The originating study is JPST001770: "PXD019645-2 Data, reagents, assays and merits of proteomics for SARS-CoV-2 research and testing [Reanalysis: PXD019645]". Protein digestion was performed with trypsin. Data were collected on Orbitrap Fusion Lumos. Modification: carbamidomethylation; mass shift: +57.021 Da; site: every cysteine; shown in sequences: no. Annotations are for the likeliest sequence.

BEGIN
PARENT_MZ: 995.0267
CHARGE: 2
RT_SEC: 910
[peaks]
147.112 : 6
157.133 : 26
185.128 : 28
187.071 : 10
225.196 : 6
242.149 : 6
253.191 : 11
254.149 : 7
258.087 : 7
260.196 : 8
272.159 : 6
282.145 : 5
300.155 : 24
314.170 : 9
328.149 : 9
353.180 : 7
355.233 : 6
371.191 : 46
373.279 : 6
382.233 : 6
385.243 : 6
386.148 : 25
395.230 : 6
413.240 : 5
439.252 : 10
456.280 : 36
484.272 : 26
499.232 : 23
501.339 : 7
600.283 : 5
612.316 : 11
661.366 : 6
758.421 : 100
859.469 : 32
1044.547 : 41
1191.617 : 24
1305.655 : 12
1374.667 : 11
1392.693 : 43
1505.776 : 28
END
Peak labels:
147.11,y1 +K
260.20,y2 +L
373.28,y3 +L
501.34,y4 +Q
661.37,y5 +C
758.42,y6 +P
859.47,y7 +T
1044.55,y9 +GQ
1191.62,y10 +F
1305.66,y11 +N
1392.69,y12 +S
1505.78,y13 +I
185.13,b2 +AL
314.17,b3 +E
371.19,b4 +G
484.27,b5 +I
353.18,b4-H2O
157.13,a2
456.28,a5
187.07,int(EG)
242.15,int(QL)
282.15,int(LEG-H2O)
300.16,int(LEG)
355.23,int(QLL)
386.15,int(PCQ)
413.24,int(LEGI)
499.23,int(PCQL)
612.32,int(PCQLL)
Candidate peptides: {"ALEGIISNFGQTPCQLLK": 0.99}
Calculated mass: 1988.0401 Da | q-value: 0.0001 | Order not shown by the fragments: A1-L2, G10-Q11